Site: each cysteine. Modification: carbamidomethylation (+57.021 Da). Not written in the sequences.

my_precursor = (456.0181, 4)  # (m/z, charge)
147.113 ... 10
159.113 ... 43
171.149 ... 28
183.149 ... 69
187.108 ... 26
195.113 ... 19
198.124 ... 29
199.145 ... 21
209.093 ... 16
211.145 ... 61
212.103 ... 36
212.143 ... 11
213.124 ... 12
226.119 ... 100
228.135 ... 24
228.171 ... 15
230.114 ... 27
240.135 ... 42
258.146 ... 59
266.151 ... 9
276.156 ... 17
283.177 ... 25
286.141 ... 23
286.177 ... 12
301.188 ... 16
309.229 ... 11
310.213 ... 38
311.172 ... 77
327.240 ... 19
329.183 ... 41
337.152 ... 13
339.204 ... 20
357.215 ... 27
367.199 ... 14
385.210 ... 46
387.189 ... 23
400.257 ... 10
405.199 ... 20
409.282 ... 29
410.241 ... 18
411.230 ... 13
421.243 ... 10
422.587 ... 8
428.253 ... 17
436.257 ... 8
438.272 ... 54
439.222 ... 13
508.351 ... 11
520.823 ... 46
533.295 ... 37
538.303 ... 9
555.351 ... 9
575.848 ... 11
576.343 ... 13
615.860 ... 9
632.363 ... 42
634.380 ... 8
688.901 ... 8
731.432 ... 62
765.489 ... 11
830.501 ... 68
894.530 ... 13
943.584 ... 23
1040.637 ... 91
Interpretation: AASVVQPQPLVVVKEEK (confident)
Modifications: none | Formula: C82H141N21O25 | Monoisotopic mass: 1820.0407 Da | Cleavages seen: 13 of 16 | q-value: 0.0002 | Protein match: Bromodomain-containing protein 4 (BRD4, O60885) | Position in protein: 1098-1114 | Species: Homo sapiens | Neutral mass: 1820.043 Da
Fragment annotation:
147.113 ... 10 <y1>
159.113 ... 43 <internal-SV-CO>
171.149 ... 28 <internal-VV-CO>
183.149 ... 69 <internal-PL-CO>
187.108 ... 26 <internal-SV>
195.113 ... 19 <unassigned>
198.124 ... 29 <internal-QP-CO>
199.145 ... 21 <internal-VV>
209.093 ... 16 <unassigned>
211.145 ... 61 <internal-PL>
212.103 ... 36 <b3-H2O>
212.143 ... 11 <unassigned>
213.124 ... 12 <unassigned>
226.119 ... 100 <internal-QP>
228.135 ... 24 <internal-VQ>
228.171 ... 15 <internal-VK>
230.114 ... 27 <b3>
240.135 ... 42 <unassigned>
258.146 ... 59 <y2-H2O>
266.151 ... 9 <unassigned>
276.156 ... 17 <y2>
283.177 ... 25 <unassigned>
286.141 ... 23 <unassigned>
286.177 ... 12 <internal-SVV>
301.188 ... 16 <a4>
309.229 ... 11 <unassigned>
310.213 ... 38 <internal-PLV>
311.172 ... 77 <b4-H2O>
327.240 ... 19 <internal-VVK>
329.183 ... 41 <b4>
337.152 ... 13 <unassigned>
339.204 ... 20 <internal-QPL>
357.215 ... 27 <y6-H2O^2>
367.199 ... 14 <unassigned>
385.210 ... 46 <unassigned>
387.189 ... 23 <y3-H2O>
400.257 ... 10 <a5>
405.199 ... 20 <y3>
409.282 ... 29 <internal-PLVV>
410.241 ... 18 <b5-H2O>
411.230 ... 13 <unassigned>
421.243 ... 10 <unassigned>
422.587 ... 8 <y11^3>
428.253 ... 17 <b5>
436.257 ... 8 <internal-PQPL>
438.272 ... 54 <internal-QPLV>
439.222 ... 13 <unassigned>
508.351 ... 11 <internal-PLVVV>
520.823 ... 46 <y9^2>
533.295 ... 37 <y4>
538.303 ... 9 <b6-H2O>
555.351 ... 9 <unassigned>
575.848 ... 11 <y10-H2O^2>
576.343 ... 13 <y10-NH3^2>
615.860 ... 9 <unassigned>
632.363 ... 42 <y5>
634.380 ... 8 <unassigned>
688.901 ... 8 <y12-NH3^2>
731.432 ... 62 <y6>
765.489 ... 11 <unassigned>
830.501 ... 68 <y7>
894.530 ... 13 <unassigned>
943.584 ... 23 <y8>
1040.637 ... 91 <y9>

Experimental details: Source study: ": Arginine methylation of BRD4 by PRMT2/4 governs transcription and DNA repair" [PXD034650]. The sample originates from Homo sapiens. Myc-BRD4 immunoprecipitated from transfected HEK293T, SDS-PAGE band excised, in-gel trypsin digestion; nanoLC C18 (50 cm) 180 min gradient on Orbitrap Fusion Lumos, DDA with alternating HCD/ETD. Recorded for this sample: strain: HEK293T; material: Myc-BRD4 immunoprecipitate gel band; genotype: overexpression of Myc-BRD4. Digestion was done with trypsin. Run on Orbitrap Fusion Lumos, fragmented with HCD.